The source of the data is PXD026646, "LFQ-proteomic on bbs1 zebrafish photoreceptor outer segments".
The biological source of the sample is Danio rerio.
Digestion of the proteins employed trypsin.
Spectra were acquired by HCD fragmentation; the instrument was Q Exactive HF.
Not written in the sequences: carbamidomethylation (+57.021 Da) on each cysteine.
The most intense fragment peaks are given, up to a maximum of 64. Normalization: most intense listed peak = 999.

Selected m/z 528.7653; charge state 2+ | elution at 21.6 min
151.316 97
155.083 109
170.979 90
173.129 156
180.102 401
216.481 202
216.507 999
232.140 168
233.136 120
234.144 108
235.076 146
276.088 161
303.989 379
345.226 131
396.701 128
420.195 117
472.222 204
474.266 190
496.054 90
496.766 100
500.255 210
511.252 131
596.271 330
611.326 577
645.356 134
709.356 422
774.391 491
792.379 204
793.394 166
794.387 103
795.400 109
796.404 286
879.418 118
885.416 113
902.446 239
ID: GPQYHEIGR - confident, 99%
Precursor error: +1.1 ppm; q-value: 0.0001; Source protein: Sodium-driven chloride bicarbonate exchanger isoform X1 (slc4a10a, A0AC58GS41); Taxon: Danio rerio; Precursor neutral mass: 1055.516 Da; Order not fixed by the main ion series: G8-R9
Assigned peaks: 155.083: b2, 232.140: y2, 345.226: y3, 474.266: y4, 500.255: y8^2+, 611.326: y5, 774.391: y6, 885.416: y7-17, 902.446: y7